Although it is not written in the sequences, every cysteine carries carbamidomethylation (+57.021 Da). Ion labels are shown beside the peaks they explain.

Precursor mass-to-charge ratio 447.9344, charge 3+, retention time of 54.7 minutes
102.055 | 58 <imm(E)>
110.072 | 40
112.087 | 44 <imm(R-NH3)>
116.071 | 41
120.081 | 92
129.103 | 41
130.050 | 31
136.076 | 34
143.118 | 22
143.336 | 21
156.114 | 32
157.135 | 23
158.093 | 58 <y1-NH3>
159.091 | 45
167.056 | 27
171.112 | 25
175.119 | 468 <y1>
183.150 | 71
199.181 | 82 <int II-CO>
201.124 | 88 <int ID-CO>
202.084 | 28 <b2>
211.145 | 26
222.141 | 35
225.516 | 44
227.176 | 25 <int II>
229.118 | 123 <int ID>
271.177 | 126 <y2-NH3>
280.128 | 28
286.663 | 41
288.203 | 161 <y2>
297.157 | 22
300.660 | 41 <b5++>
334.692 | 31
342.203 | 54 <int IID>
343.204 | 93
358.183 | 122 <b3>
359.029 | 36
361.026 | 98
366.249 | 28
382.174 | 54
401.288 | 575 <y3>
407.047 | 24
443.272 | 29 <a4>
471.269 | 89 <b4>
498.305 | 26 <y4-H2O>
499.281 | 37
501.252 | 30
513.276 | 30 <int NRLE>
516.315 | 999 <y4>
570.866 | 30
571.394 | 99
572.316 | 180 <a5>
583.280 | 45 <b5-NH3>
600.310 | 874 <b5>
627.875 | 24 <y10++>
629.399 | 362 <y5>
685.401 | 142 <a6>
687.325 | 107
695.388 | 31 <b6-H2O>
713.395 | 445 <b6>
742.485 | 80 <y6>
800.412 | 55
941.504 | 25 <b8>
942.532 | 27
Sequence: SNRLEIIDLIR (prob. 0.99)
Modifications: none; Theoretical neutral mass: 1340.7776 Da; Mass error: +2.8 ppm; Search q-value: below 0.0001; Taxon: Streptomyces peucetius; Measured neutral mass: 1340.781 Da; Residues the ladder does not order: none

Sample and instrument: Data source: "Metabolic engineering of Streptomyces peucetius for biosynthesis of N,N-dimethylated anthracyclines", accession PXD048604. Organism: Streptomyces peucetius subsp. caesius. For digestion, trypsin was used. Instrument and fragmentation method: Q Exactive HF, HCD.